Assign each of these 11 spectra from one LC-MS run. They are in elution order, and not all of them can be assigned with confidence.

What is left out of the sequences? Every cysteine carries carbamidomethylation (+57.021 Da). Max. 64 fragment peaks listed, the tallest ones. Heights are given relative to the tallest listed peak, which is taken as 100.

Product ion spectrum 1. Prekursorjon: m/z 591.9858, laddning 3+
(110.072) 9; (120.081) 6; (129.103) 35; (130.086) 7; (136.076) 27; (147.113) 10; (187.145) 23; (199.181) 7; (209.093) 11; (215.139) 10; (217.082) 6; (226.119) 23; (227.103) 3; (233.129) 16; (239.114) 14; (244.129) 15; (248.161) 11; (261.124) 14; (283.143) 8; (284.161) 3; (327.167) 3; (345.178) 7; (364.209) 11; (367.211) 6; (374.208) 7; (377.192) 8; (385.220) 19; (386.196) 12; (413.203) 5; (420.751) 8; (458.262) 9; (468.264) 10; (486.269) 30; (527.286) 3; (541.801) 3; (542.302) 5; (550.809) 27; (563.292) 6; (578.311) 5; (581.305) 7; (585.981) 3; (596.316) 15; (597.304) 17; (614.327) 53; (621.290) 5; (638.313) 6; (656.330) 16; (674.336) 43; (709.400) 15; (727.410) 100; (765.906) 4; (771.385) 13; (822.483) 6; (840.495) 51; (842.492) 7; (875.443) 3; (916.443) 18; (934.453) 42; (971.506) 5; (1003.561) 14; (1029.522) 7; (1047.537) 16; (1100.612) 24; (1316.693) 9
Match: [Carbamyl]-VTTISEPYIIQTHTK
ID confidence: high, 99%
Elemental formula: C79H128N20O26 | From protein: Leucine-rich repeat-containing protein 4 (LRRC4, Q9HBW1) | Residues: 631-645 | Stretches of unproven order: V1-T2, S5-E6
Peak annotations: y1 = 147.113, y2 = 248.161, y3 = 385.220, y4 = 486.269, y5 = 614.327, y6 = 727.410, y6²⁺ = 364.209, y7 = 840.495, y7²⁺ = 420.751, y8 = 1003.561, y9 = 1100.612, y9²⁺ = 550.809, y11 = 1316.693, y13²⁺ = 765.906, b2 = 244.129, b3 = 345.178, b4 = 458.262, b6 = 674.336, b7 = 771.385, b8 = 934.453, b9 = 1047.537, y1-H2O = 129.103, y1-NH3 = 130.086, y3-H2O = 367.211, y5-H2O = 596.316, y5-NH3 = 597.304, y6-H2O = 709.400, y7-H2O = 822.483, y9-H2O²⁺ = 541.801, y9-NH3²⁺ = 542.302, b2-H2O = 226.119, b3-H2O = 327.167, b5-H2O = 527.286, b6-H2O = 656.330, b8-H2O = 916.443, b9-H2O = 1029.522, precursor-H2O³⁺ = 585.981, int TI-CO = 187.145, int EP-H2O = 209.093, int TI = 215.139, int SE = 217.082, int EP = 227.103, int PY-CO = 233.129, int TH = 239.114, int PY = 261.124, int PYI = 374.208, imm(H) = 110.072, imm(Y) = 136.076

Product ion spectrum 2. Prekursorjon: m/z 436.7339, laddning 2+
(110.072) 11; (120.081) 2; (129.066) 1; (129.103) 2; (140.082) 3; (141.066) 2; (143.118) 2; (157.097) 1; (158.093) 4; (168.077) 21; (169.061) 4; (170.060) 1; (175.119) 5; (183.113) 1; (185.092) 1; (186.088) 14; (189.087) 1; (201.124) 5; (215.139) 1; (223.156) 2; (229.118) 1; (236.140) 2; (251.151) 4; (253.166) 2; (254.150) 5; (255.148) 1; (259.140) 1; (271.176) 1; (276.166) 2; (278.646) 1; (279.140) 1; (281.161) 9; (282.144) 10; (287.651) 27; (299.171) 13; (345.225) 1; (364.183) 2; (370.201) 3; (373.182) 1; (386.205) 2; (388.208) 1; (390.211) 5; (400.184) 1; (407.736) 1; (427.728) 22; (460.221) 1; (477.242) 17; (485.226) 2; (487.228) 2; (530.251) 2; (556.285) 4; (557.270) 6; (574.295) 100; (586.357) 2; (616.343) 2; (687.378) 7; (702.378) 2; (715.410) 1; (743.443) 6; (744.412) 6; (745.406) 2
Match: QGIPSNTR
ID confidence: high, 99%
Elemental formula: C35H61N13O13 | From protein: Leucine-rich repeat-containing protein 4 (LRRC4, Q9HBW1) | Residues: 71-78 | Stretches of unproven order: Q1-G2
Peak annotations: y1 = 175.119, y2 = 276.166, y3 = 390.211, y4 = 477.242, y5 = 574.295, y5²⁺ = 287.651, y6 = 687.378, b2 = 186.088, b3 = 299.171, y2-NH3 = 259.140, y3-NH3 = 373.182, y4-NH3 = 460.221, y5-H2O = 556.285, y5-NH3 = 557.270, y5-H2O²⁺ = 278.646, y5-NH3²⁺ = 279.140, b2-H2O = 168.077, b2-NH3 = 169.061, b3-H2O = 281.161, b3-NH3 = 282.144, a2 = 158.093, a3 = 271.176, precursor-H2O²⁺ = 427.728, int PS-CO = 157.097, int PS = 185.092, int PSNT = 400.184

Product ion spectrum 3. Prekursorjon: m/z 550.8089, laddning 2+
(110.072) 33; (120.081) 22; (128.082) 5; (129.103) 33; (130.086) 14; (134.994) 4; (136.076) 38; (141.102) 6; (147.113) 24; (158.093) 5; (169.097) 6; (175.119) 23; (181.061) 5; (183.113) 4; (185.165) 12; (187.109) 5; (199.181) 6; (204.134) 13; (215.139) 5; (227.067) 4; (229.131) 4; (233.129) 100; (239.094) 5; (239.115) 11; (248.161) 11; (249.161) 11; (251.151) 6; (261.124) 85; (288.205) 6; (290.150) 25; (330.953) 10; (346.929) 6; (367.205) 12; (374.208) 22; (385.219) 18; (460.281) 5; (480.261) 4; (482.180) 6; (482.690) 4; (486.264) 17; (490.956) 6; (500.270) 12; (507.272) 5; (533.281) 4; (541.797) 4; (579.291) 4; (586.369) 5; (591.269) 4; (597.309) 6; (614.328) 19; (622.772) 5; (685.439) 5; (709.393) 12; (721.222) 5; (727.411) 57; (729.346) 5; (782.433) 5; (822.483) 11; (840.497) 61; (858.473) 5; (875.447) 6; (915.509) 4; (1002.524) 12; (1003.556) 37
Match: PYIIQTHTK
ID confidence: high, 99%
Elemental formula: C51H81N13O14 | From protein: Leucine-rich repeat-containing protein 4 (LRRC4, Q9HBW1) | Residues: 637-645 | Stretches of unproven order: none
Peak annotations: y1 = 147.113, y2 = 248.161, y3 = 385.219, y4 = 486.264, y5 = 614.328, y6 = 727.411, y7 = 840.497, y8 = 1003.556, b2 = 261.124, b3 = 374.208, y1-H2O = 129.103, y1-NH3 = 130.086, y3-H2O = 367.205, y6-H2O = 709.393, y7-H2O = 822.483, a2 = 233.129, int TH = 239.115, imm(H) = 110.072, imm(Y) = 136.076

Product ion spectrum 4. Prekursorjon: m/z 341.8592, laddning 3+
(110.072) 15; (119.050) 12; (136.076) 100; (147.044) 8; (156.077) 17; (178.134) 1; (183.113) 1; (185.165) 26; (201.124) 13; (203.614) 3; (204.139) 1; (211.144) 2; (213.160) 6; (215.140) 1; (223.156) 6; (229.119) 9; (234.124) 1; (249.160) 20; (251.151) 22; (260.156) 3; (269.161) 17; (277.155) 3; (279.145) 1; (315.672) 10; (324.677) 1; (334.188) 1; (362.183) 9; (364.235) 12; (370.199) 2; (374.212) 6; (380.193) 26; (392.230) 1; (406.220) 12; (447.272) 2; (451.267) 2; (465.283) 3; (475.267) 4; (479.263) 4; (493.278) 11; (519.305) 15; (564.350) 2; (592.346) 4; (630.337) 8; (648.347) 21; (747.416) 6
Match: YLVELHLH
ID confidence: high, 99%
Elemental formula: C49H74N12O12 | From protein: Leucine-rich repeat-containing protein 4 (LRRC4, Q9HBW1) | Residues: 291-298 | Stretches of unproven order: Y1-L2
Peak annotations: y1 = 156.077, y2 = 269.161, y3 = 406.220, y3²⁺ = 203.614, y4 = 519.305, y4²⁺ = 260.156, y5 = 648.347, y5²⁺ = 324.677, y6 = 747.416, y6²⁺ = 374.212, b2 = 277.155, y2-H2O = 251.151, y5-H2O = 630.337, y5-H2O²⁺ = 315.672, a2 = 249.160, int LV-CO = 185.165, int VE-CO = 201.124, int LV = 213.160, int VE = 229.119, int ELH-H2O = 362.183, int LHL = 364.235, int ELH = 380.193, int VELH = 479.263, int ELHL = 493.278, imm(H) = 110.072, imm(Y) = 136.076

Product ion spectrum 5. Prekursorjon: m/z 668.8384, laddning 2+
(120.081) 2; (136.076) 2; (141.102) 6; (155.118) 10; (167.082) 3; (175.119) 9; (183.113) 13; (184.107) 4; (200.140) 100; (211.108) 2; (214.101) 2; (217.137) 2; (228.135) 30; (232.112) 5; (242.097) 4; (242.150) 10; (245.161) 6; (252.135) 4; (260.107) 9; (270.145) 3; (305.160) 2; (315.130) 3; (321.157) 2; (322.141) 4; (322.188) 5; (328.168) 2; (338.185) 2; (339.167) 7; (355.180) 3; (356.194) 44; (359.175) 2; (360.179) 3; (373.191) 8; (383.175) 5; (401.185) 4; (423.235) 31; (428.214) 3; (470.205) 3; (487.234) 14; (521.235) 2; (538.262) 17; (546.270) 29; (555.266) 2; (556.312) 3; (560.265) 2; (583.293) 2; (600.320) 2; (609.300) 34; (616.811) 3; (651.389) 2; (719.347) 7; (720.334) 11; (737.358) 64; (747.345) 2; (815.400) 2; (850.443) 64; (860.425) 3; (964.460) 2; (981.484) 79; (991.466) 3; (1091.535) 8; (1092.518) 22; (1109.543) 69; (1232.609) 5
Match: NIQMIQADTFR
ID confidence: high, 99%
Elemental formula: C57H93N17O18S | From protein: Leucine-rich repeat-containing protein 4 (LRRC4, Q9HBW1) | Residues: 86-96 | Stretches of unproven order: N1-I2
Peak annotations: y1 = 175.119, y2 = 322.188, y3 = 423.235, y4 = 538.262, y5 = 609.300, y6 = 737.358, y7 = 850.443, y8 = 981.484, y9 = 1109.543, b2 = 228.135, b3 = 356.194, b4 = 487.234, b5 = 600.320, y2-NH3 = 305.160, y4-NH3 = 521.235, y6-H2O = 719.347, y6-NH3 = 720.334, y6-H2O²⁺ = 360.179, y8-NH3 = 964.460, y9-H2O = 1091.535, y9-NH3 = 1092.518, y9-H2O²⁺ = 546.270, b2-NH3 = 211.108, b3-H2O = 338.185, b3-NH3 = 339.167, b4-NH3 = 470.205, b5-NH3 = 583.293, a2 = 200.140, int QM-CO = 232.112, int IQ = 242.150, int QM = 260.107, int QAD = 315.130, int IQM = 373.191, int IQAD = 428.214, imm(F) = 120.081

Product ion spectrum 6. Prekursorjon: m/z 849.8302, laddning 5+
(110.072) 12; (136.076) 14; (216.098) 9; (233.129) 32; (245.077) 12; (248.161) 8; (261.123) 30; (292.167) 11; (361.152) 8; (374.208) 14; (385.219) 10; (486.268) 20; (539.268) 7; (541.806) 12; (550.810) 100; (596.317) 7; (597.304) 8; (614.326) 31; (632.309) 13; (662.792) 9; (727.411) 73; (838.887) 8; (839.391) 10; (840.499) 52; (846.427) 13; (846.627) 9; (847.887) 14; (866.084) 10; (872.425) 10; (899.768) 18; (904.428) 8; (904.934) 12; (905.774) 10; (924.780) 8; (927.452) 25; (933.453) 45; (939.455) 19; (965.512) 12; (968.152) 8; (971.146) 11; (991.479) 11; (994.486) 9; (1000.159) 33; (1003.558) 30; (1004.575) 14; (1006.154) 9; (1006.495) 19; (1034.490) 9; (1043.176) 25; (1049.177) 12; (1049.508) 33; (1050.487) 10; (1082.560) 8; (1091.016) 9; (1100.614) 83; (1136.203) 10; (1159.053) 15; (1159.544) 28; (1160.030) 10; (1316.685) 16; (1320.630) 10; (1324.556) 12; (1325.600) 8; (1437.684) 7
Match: NTYKPAHGAHWTENSLGNSLHPTVTTISEPYIIQTHTK selected as M+1
ID confidence: low, 60%
Alternative assignments: NTYKPAHGAHWTENSLGN[Deamidated]SLHPTVTTISEPYIIQTHTK (very low, 25%)
From protein: Leucine-rich repeat-containing protein 4 (LRRC4, Q9HBW1) | Residues: 608-645
Peak annotations under the best match: y2 = 248.161, y3 = 385.219, y4 = 486.268, y5 = 614.326, y6 = 727.411, y7 = 840.499, y8 = 1003.558, y9 = 1100.614, y9²⁺ = 550.810, y11 = 1316.685, b2 = 216.098, b10²⁺ = 539.268, b11²⁺ = 632.309, b15²⁺ = 847.887, b16²⁺ = 904.428, y5-H2O = 596.317, y5-NH3 = 597.304, y9-H2O²⁺ = 541.806, b3-H2O = 361.152, b15-H2O²⁺ = 838.887, int PY-CO = 233.129, int PY = 261.123, int YK = 292.167, int PYI = 374.208, imm(H) = 110.072, imm(Y) = 136.076, b15-H2O²⁺ isotope = 839.391, b16²⁺ isotope = 904.934

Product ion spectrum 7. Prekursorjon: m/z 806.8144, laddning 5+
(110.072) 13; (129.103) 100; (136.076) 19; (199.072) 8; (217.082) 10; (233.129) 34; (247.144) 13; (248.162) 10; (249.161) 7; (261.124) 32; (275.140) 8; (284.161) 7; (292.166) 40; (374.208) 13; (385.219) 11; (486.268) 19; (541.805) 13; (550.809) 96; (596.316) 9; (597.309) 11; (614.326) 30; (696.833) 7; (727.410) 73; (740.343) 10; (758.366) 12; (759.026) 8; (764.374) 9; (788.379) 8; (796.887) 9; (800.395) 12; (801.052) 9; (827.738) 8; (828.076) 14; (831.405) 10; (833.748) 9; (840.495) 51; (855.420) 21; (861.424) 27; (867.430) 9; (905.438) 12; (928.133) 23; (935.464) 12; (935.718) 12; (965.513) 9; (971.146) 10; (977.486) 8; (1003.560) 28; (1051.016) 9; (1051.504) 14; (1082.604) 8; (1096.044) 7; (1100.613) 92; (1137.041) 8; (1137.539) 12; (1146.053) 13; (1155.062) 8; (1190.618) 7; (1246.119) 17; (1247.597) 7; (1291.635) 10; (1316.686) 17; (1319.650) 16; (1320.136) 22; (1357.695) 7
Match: YKPAHGAHWTENSLGNSLHPTVTTISEPYIIQTHTK selected as M+1
ID confidence: fairly high, 90%
Elemental formula: C181H274N50O55 | From protein: Leucine-rich repeat-containing protein 4 (LRRC4, Q9HBW1) | Residues: 610-645 | Stretches of unproven order: Y1-K2, P3-H5, G6-N12, N16-H19, P20-T23, S26-E27, T35-K36
Peak annotations: y2 = 248.162, y3 = 385.219, y4 = 486.268, y5 = 614.326, y6 = 727.410, y7 = 840.495, y8 = 1003.560, y9 = 1100.613, y9²⁺ = 550.809, y11 = 1316.686, y21²⁺ = 1190.618, b2 = 292.166, b5 = 597.309, b12²⁺ = 696.833, b13²⁺ = 740.343, b14²⁺ = 796.887, b19²⁺ = 1051.016, b23³⁺ = 833.748, b24³⁺ = 867.430, y1-H2O = 129.103, y5-H2O = 596.316, y9-H2O = 1082.604, y9-H2O²⁺ = 541.805, b2-NH3 = 275.140, b14-NH3²⁺ = 788.379, b24-H2O²⁺ = 1291.635, int SE-H2O = 199.072, int SE = 217.082, int PY-CO = 233.129, int PY = 261.124, int PYI = 374.208, imm(H) = 110.072, imm(Y) = 136.076

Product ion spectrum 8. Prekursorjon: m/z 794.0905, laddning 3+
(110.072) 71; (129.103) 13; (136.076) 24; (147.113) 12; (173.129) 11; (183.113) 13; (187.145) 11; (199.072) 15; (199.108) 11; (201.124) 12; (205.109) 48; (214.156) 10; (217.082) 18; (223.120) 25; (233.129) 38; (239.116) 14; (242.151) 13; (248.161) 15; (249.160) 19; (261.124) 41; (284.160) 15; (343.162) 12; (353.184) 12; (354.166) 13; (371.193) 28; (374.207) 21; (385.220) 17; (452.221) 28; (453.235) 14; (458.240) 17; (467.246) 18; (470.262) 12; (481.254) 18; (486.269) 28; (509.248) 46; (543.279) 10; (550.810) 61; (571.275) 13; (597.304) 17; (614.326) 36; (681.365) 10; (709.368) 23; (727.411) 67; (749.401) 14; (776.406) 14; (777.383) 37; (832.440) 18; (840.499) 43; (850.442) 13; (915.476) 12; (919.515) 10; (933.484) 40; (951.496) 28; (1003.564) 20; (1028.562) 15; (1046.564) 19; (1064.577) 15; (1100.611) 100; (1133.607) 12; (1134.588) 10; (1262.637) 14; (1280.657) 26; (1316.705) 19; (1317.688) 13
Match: NSLHPTVTTISEPYIIQTHTK
ID confidence: high, 99%
Elemental formula: C106H170N28O34 | From protein: Leucine-rich repeat-containing protein 4 (LRRC4, Q9HBW1) | Residues: 625-645 | Stretches of unproven order: S2-H4, P5-V7, S11-E12
Peak annotations: y1 = 147.113, y2 = 248.161, y3 = 385.220, y4 = 486.269, y5 = 614.326, y6 = 727.411, y7 = 840.499, y8 = 1003.564, y9 = 1100.611, y9²⁺ = 550.810, y11 = 1316.705, y20²⁺ = 1133.607, b4 = 452.221, b7 = 749.401, b8 = 850.442, b9 = 951.496, b10 = 1064.577, b12 = 1280.657, y1-H2O = 129.103, y5-NH3 = 597.304, b8-H2O = 832.440, b9-H2O = 933.484, b9-H2O²⁺ = 467.246, b10-H2O = 1046.564, b11-NH3 = 1134.588, b12-H2O = 1262.637, int SL-CO = 173.129, int SL-H2O = 183.113, int SE-H2O = 199.072, int PT = 199.108, int SL = 201.124, int IQ-CO = 214.156, int SE = 217.082, int PY-CO = 233.129, int TH = 239.116, int IQ = 242.151, int PY = 261.124, int PYI = 374.207, imm(H) = 110.072, imm(Y) = 136.076

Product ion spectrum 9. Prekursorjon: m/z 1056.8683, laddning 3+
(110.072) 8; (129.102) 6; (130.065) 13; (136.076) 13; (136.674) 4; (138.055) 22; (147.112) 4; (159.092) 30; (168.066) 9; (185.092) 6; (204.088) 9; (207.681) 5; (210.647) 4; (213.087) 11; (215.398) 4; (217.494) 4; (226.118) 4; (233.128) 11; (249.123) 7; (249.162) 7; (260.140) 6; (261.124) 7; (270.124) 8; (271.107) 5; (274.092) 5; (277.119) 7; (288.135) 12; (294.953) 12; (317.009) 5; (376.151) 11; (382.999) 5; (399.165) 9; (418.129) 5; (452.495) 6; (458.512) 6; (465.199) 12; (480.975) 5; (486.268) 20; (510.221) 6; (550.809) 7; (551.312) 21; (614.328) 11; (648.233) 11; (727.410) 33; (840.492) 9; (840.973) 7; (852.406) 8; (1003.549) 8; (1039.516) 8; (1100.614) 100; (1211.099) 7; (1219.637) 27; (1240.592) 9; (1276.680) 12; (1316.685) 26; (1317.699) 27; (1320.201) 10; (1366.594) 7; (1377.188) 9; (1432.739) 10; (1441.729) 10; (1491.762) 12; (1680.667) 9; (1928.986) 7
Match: WTENSLGN[Deamidated]SLHPTVTTISEPYIIQTHTK
ID confidence: fairly high, 85%
Elemental formula: C141H218N36O47 | From protein: Leucine-rich repeat-containing protein 4 (LRRC4, Q9HBW1) | Residues: 618-645 | Stretches of unproven order: E3-L6, G7-I17, S18-E19, T25-T27
Peak annotations: y1 = 147.112, y4 = 486.268, y5 = 614.328, y6 = 727.410, y7 = 840.492, y8 = 1003.549, y9 = 1100.614, y9²⁺ = 550.809, y11 = 1316.685, y22²⁺ = 1219.637, y27²⁺ = 1491.762, b2 = 288.135, y1-H2O = 129.102, y26-NH3²⁺ = 1432.739, b2-H2O = 270.124, b3-H2O = 399.165, a2 = 260.140, int PY-CO = 233.128, int PY = 261.124, imm(H) = 110.072, imm(Y) = 136.076, imm(W) = 159.092, y11 isotope = 1317.699

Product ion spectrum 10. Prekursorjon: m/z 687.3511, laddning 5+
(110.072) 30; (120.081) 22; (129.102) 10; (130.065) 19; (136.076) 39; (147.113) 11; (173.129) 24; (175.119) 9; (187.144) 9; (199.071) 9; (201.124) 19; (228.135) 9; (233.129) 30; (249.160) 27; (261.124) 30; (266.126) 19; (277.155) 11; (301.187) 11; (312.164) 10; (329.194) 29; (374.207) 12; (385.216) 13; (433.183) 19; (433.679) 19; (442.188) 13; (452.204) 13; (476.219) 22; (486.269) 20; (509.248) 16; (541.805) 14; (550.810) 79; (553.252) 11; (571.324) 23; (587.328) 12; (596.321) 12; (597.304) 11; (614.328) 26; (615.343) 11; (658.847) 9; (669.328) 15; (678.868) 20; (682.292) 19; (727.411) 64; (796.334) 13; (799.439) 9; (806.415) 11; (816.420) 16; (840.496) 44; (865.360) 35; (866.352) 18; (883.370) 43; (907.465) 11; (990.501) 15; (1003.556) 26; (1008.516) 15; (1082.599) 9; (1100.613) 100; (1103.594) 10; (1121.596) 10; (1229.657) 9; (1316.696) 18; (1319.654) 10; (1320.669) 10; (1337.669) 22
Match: GAHWTENSLGNSLHPTVTTISEPYIIQTHTK
ID confidence: high, 99%
Elemental formula: C152H234N42O49 | From protein: Leucine-rich repeat-containing protein 4 (LRRC4, Q9HBW1) | Residues: 615-645 | Stretches of unproven order: G1-H3, L9-I20, H29-T30
Peak annotations: y1 = 147.113, y3 = 385.216, y4 = 486.269, y5 = 614.328, y6 = 727.411, y7 = 840.496, y8 = 1003.556, y9 = 1100.613, y9²⁺ = 550.810, y10 = 1229.657, y11 = 1316.696, y11²⁺ = 658.847, b3 = 266.126, b4 = 452.204, b5 = 553.252, b6 = 682.292, b7 = 796.334, b8 = 883.370, b8²⁺ = 442.188, y1-H2O = 129.102, y5-H2O = 596.321, y5-NH3 = 597.304, y9-H2O = 1082.599, y9-H2O²⁺ = 541.805, b8-H2O = 865.360, b8-NH3 = 866.352, b8-H2O²⁺ = 433.183, b8-NH3²⁺ = 433.679, int SL-CO = 173.129, int SL = 201.124, int PY-CO = 233.129, int YI-CO = 249.160, int PY = 261.124, int YI = 277.155, int PYI = 374.207, imm(H) = 110.072, imm(Y) = 136.076

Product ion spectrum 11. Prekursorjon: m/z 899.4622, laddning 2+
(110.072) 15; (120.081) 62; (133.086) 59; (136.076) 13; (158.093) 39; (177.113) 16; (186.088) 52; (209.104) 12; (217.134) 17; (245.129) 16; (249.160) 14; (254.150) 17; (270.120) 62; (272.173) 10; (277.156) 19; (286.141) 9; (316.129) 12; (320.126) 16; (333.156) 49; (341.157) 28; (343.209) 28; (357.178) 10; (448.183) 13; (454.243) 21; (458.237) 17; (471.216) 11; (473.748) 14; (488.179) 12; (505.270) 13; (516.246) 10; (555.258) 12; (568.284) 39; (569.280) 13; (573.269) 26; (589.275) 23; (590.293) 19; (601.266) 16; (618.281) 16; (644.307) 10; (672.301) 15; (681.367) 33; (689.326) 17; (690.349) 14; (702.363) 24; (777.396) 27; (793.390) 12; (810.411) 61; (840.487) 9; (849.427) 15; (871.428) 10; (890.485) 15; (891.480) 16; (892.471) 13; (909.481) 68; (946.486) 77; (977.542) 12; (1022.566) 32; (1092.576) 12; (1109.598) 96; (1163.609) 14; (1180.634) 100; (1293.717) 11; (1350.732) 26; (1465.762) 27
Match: NAFDGLASLVELNLAHN
ID confidence: high, 99%
Elemental formula: C79H124N22O26 | From protein: Leucine-rich repeat-containing protein 4 (LRRC4, Q9HBW1) | Residues: 260-276 | Stretches of unproven order: N1-A2, H16-N17
Peak annotations: y2 = 270.120, y3 = 341.157, y4 = 454.243, y5 = 568.284, y6 = 681.367, y7 = 810.411, y8 = 909.481, y9 = 1022.566, y10 = 1109.598, y11 = 1180.634, y12 = 1293.717, y13 = 1350.732, y14 = 1465.762, b2 = 186.088, b3 = 333.156, b4 = 448.183, b7 = 689.326, y7-NH3 = 793.390, y10-NH3 = 1092.576, y11-NH3 = 1163.609, b3-NH3 = 316.129, b5-NH3 = 488.179, b6-NH3 = 601.266, b7-NH3 = 672.301, b9-H2O = 871.428, a2 = 158.093, int AH = 209.104, int DGL = 286.141, int FDG = 320.126, int ELN = 357.178, imm(H) = 110.072, imm(F) = 120.081

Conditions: The material is from Homo sapiens. The spectra were recorded with HCD fragmentation.